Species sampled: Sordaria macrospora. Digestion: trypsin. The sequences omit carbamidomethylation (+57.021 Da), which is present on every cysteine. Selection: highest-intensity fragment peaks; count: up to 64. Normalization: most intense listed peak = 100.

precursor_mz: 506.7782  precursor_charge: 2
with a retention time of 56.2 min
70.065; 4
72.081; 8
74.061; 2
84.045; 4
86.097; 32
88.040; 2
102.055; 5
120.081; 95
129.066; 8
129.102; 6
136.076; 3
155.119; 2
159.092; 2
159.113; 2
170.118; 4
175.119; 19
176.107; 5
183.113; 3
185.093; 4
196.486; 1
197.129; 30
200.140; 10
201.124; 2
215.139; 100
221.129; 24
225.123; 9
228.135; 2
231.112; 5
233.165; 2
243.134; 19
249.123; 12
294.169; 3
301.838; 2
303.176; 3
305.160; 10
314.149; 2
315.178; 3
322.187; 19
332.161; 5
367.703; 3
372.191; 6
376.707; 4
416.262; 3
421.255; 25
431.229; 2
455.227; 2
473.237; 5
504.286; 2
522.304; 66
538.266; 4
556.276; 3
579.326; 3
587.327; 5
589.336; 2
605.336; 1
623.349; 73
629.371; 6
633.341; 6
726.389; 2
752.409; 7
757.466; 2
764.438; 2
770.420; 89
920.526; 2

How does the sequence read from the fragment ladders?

With m/z 506.7782 and charge 2+, the precursor has a neutral mass of 1011.542 Da.

From a start of water plus a proton (19.018), the y ions read from the C-terminal end:
y1 175.119: +156.101 = R
y2 322.187: +147.068 = F
y3 421.255: +99.068 = V
y4 522.304: +101.049 = T
y5 623.349: +101.045 = T
y6 770.420: +147.071 = F
What remains between the final y ion and the whole peptide (MH+)? 242.13 = possibly E + L/I, or K + N

The steps fix [gap 242.13]FTTVFR, where a mass stands for residues that they leave open.

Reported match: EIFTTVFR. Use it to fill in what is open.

Gap 242.13 -> EI (242.127)
Peptide mass: 1011.539 Da (calculated).

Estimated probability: 99%
Peak annotations:
mz,ion
72.08,immonium V
74.06,immonium T
84.05,immonium E-H2O
86.10,immonium L/I
102.06,a1
120.08,immonium F
175.12,y1
183.11,internal TV-H2O
201.12,internal TV
215.14,a2
221.13,internal FT-CO
225.12,b2-H2O
231.11,internal FT-H2O
243.13,b2
249.12,internal FT
303.18,y5-H2O 2+
305.16,y2-NH3
322.19,y2
372.19,b3-H2O
376.71,y6-H2O 2+
421.26,y3
473.24,b4-H2O
522.30,y4
605.34,y5-H2O
623.35,y5
752.41,y6-H2O
770.42,y6
Looks chimeric with: NLLSVAYKNVIGAR/3 at m/z 506.63, with b2 228.14, y4 416.26, y6 629.37, y7 757.47, y8 920.53